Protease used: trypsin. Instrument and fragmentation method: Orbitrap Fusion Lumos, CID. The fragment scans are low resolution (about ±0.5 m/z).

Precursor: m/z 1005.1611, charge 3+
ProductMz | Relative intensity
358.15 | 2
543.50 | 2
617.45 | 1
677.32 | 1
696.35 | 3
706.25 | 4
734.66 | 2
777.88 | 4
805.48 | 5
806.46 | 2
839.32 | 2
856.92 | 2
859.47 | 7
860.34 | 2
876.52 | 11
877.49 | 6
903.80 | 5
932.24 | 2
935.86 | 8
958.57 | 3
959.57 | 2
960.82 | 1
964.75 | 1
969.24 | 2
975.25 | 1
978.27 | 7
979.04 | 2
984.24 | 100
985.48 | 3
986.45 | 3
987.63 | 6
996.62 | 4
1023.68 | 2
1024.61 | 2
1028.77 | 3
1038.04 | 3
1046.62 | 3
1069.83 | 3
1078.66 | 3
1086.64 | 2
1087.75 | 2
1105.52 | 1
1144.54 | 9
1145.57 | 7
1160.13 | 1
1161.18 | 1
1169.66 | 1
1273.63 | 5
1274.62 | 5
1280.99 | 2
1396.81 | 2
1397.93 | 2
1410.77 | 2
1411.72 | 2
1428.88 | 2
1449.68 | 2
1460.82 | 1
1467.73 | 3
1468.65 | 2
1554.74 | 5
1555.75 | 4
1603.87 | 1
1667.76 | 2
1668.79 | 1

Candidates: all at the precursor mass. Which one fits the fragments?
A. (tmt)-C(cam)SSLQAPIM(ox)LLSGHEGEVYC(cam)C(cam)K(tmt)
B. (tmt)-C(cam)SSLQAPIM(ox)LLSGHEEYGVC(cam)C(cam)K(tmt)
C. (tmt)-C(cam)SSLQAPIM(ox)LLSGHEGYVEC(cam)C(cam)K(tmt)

(tmt)-C(cam)SSLQAPIM(ox)LLSGHEGEVYC(cam)C(cam)K(tmt), choice A.

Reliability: 99%
Matched peaks:
| m/z | ion |
|---|---|
| 696.35 | y3 |
| 777.88 | y11^2 |
| 805.48 | b5 |
| 806.46 | b5 isotope |
| 876.52 | b6 |
| 877.49 | b6 isotope |
| 958.57 | y5 |
| 959.57 | y5 isotope |
| 1028.77 | b17^2 |
| 1086.64 | b8 |
| 1144.54 | y7 |
| 1145.57 | y7 isotope |
| 1273.63 | y8 |
| 1274.62 | y8 isotope |
| 1410.77 | y9 |
| 1411.72 | y9 isotope |
| 1449.68 | y10-H2O |
| 1467.73 | y10 |
| 1468.65 | y10 isotope |
| 1554.74 | y11 |
| 1555.75 | y11 isotope |
| 1603.87 | b13 |
| 1667.76 | y12 |
| 1668.79 | y12 isotope |